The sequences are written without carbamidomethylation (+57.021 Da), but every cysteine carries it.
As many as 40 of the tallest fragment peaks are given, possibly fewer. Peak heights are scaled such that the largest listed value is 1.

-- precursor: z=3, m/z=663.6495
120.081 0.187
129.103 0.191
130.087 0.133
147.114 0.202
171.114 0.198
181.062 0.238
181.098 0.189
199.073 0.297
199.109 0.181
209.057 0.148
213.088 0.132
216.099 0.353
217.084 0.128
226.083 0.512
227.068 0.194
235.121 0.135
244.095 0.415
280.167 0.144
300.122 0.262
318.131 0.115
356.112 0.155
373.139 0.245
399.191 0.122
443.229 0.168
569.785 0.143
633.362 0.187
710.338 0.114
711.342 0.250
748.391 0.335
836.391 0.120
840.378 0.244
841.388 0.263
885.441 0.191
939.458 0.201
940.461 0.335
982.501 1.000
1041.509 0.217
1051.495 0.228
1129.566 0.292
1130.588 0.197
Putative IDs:
1. NEEASETVFPHDTTANVK, probability 0.90
Formula: C84H129N23O33
Backbone bonds with an ion: 8 of 17
Protein match: Breast cancer type 2 susceptibility protein (BRCA2, P51587)
Protein positions: 213-230
Measured neutral mass: 1987.927 Da
Stretches of unproven order: N1-E2, A4-V8, T13-V17
Fragment assignments: 120.081 [immonium F], 129.103 [y1-H2O], 130.087 [y1-NH3], 147.114 [y1], 199.073 [internal SE-H2O], 216.099 [a2], 217.084 [internal SE], 226.083 [b2-H2O], 227.068 [b2-NH3], 235.121 [internal PH], 244.095 [b2], 300.122 [internal SET-H2O], 318.131 [internal SET], 356.112 [b3-NH3], 373.139 [b3], 443.229 [y8^2], 633.362 [y6], 748.391 [y7], 885.441 [y8], 982.501 [y9], 1129.566 [y10]

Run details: Species of origin: Homo sapiens. Proteins were subjected to digestion with trypsin. Fragmentation technique: HCD.